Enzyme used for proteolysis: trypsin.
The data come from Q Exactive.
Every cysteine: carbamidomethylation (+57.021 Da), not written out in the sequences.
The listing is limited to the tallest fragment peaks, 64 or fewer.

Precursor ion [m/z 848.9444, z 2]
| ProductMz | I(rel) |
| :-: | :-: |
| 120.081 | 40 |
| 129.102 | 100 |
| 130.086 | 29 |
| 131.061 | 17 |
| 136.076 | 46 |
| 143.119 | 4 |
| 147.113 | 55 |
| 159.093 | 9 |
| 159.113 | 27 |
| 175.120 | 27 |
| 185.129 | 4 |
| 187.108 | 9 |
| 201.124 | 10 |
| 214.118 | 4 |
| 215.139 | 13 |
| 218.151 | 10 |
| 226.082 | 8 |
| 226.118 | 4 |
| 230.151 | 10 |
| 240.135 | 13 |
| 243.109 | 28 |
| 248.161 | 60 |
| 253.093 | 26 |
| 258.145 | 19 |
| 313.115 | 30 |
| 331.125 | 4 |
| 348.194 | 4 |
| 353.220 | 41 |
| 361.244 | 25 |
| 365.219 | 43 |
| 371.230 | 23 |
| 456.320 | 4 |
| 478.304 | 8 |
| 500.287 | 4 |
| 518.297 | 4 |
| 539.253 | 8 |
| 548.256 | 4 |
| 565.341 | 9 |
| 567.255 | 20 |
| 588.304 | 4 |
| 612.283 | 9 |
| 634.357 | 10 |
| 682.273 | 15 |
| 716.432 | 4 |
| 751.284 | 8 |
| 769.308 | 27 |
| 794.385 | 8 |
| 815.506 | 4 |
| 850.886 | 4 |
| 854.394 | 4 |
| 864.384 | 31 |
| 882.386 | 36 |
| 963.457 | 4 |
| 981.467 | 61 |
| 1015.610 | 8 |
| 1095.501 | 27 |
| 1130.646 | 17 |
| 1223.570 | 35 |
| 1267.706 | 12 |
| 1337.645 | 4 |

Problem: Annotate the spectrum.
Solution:
y1-H2O	129.102
y1-NH3	130.086
y1	147.113
int SI	201.124
int VN	214.118
int LT	215.139
y2-H2O	230.151
int TGV-H2O	240.135
int NQ	243.109
y2	248.161
int HD	253.093
int TGV	258.145
b4-H2O	313.115
b4	331.125
y3	361.244
y4-H2O	456.320
b11-H2O 2+	539.253
b11 2+	548.256
b6	567.255
b12 2+	612.283
y11 2+	634.357
b7	682.273
y6	716.432
b8	769.308
y7	815.506
b9-H2O	864.384
b9	882.386
b10-H2O	963.457
b10	981.467
y9	1015.610
b11	1095.501
y10	1130.646
b12	1223.570
y11	1267.706

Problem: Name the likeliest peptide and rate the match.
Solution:
#1 DGTGVHDSIVNQLLTK | near certain, 99%

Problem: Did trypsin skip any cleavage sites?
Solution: Missed cleavages: none.

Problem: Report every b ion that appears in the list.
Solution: b4, b6, b7, b8, b9, b10, b11 and b12.

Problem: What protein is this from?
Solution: Vesicle-fusing ATPase (NSF, Q9M0Y8), residues 339 to 354 (other genes whose proteins hold it: 1).

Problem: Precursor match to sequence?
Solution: -2.9 ppm, based on a calculated m/z of 848.9469.